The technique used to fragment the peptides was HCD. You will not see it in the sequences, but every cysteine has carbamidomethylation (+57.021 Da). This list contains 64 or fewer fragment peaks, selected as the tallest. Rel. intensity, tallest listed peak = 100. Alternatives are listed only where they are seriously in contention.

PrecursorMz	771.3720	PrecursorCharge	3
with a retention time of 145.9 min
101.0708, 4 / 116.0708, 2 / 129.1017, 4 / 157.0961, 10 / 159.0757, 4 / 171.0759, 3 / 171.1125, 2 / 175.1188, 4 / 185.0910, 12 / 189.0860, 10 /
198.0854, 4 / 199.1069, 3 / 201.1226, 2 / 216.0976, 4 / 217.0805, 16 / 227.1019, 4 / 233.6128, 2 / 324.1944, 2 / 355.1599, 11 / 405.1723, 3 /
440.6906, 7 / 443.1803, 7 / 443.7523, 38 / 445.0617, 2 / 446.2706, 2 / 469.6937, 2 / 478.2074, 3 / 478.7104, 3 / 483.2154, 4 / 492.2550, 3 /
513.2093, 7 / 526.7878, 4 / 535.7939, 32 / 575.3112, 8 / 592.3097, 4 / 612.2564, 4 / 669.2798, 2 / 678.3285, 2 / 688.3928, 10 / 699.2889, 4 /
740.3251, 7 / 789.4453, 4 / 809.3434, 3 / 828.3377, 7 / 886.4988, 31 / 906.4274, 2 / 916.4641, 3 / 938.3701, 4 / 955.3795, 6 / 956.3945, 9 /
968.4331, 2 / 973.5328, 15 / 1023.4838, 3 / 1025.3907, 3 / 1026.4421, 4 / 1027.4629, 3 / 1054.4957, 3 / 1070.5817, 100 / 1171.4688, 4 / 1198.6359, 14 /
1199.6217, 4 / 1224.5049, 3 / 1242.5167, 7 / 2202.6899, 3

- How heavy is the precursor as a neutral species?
  M = (m/z − 1.00728) × 3 = 2311.094 Da.

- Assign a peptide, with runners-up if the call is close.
  - SEPEQQEGASAGAPSPTLELASR	confident, 99%

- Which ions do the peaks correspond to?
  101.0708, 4 immonium Q / 116.0708, 2 ? / 129.1017, 4 ? / 157.0961, 10 internal PS-CO / 159.0757, 4 internal AS / 171.0759, 3 ? / 171.1125, 2 internal PT-CO / 175.1188, 4 y1 / 185.0910, 12 internal PS / 189.0860, 10 a2 /
198.0854, 4 internal GAS-H2O / 199.1069, 3 internal PT / 201.1226, 2 ? / 216.0976, 4 internal GAS / 217.0805, 16 b2 / 227.1019, 4 internal EP / 233.6128, 2 ? / 324.1944, 2 ? / 355.1599, 11 internal PEQ / 405.1723, 3 ? /
440.6906, 7 ? / 443.1803, 7 b4 / 443.7523, 38 y8²⁺ / 445.0617, 2 ? / 446.2706, 2 y4 / 469.6937, 2 ? / 478.2074, 3 ? / 478.7104, 3 ? / 483.2154, 4 internal PEQQ / 492.2550, 3 ? /
513.2093, 7 ? / 526.7878, 4 y10-H2O²⁺ / 535.7939, 32 y10²⁺ / 575.3112, 8 y5 / 592.3097, 4 ? / 612.2564, 4 internal PEQQE / 669.2798, 2 internal PEQQEG / 678.3285, 2 ? / 688.3928, 10 y6 / 699.2889, 4 b6 /
740.3251, 7 ? / 789.4453, 4 y7 / 809.3434, 3 ? / 828.3377, 7 b7 / 886.4988, 31 y8 / 906.4274, 2 ? / 916.4641, 3 ? / 938.3701, 4 b9-H2O / 955.3795, 6 ? / 956.3945, 9 b9 /
968.4331, 2 ? / 973.5328, 15 y9 / 1023.4838, 3 ? / 1025.3907, 3 ? / 1026.4421, 4 ? / 1027.4629, 3 ? / 1054.4957, 3 ? / 1070.5817, 100 y10 / 1171.4688, 4 b12 / 1198.6359, 14 y12 /
1199.6217, 4 ? / 1224.5049, 3 b13-H2O / 1242.5167, 7 b13 / 2202.6899, 3 ?

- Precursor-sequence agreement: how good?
  theoretical_mz=771.3715; error=+0.6 ppm.

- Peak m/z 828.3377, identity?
  m/z 828.3377 is due to b7, that is, the first 7 residues (SEPEQQE), charge 1+.

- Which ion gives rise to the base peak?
  What appears at m/z 1070.5817 is y10, namely the last 10 residues (PSPTLELASR), charge 1+.

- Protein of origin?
  BTB/POZ domain-containing protein KCTD12 (KCTD12, Q96CX2), residues 162 to 184.